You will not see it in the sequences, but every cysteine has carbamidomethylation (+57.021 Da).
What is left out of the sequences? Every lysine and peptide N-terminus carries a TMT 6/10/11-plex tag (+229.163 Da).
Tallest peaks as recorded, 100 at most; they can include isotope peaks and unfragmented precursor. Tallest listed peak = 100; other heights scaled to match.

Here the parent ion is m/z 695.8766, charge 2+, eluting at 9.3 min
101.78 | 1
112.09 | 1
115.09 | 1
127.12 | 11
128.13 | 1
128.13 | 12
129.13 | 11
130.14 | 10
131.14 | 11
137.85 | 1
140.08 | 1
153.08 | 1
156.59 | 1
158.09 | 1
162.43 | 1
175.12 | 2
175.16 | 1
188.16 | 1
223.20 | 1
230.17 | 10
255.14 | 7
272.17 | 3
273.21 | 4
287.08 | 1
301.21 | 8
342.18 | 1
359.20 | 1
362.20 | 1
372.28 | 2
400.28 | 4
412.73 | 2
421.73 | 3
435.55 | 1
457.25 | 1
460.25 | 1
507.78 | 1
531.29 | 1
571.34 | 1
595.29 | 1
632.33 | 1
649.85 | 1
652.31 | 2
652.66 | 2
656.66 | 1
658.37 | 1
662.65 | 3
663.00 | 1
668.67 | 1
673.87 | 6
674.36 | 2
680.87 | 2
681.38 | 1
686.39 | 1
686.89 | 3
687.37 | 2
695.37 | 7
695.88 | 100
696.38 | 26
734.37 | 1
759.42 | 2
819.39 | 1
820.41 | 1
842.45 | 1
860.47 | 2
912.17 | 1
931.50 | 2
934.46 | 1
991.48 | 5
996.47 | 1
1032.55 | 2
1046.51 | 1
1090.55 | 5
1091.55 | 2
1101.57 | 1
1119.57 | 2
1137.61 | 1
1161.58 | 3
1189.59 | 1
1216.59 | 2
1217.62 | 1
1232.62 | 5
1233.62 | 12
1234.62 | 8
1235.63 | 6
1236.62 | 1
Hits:
1. AVGNSTTATSPR (0.99)
Precursor error: -2.0 ppm; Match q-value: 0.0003; Protein: TGF-beta activated kinase 1 (MAP3K7) binding protein 2 (TAB2, A0A8V0XYF8); Position in protein: 452-463; Order taken from the database: none
Fragment matches: 695.88 precursor^2, 696.38 precursor^2 iso1, 128.13 reporter ion, 129.13 reporter ion, 127.12 reporter ion, 131.14 reporter ion, 130.14 reporter ion, 230.17 intact tag, 301.21 b1, 255.14 y2-NH3, 991.48 y10, 1090.55 y11, 400.28 b2, 273.21 a1, 272.17 y2, 175.12 y1, 1091.55 y11 iso1, 687.37 precursor-NH3^2, 931.50 b8, 372.28 a2, 860.47 b7, 1032.55 b9, 759.42 b6, 571.34 b4, 342.18 y3-NH3, 658.37 b5, 359.20 y3, 934.46 y9, 1101.57 b10-H2O, 531.29 y5, 842.45 b7-H2O, 112.09 Imm-R-NH3, 158.09 y1-NH3, 128.13 reporter ion, 632.33 y6, 460.25 y4, 820.41 y8

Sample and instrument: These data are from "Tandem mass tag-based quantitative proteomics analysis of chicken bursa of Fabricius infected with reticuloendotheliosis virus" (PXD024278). Source organism: Gallus gallus. The sample: strain: specific-pathogen-free chicken; material: bursa of Fabricius; fraction: 8. Proteins were subjected to digestion with trypsin. Spectra were recorded on Q Exactive Plus using HCD fragmentation.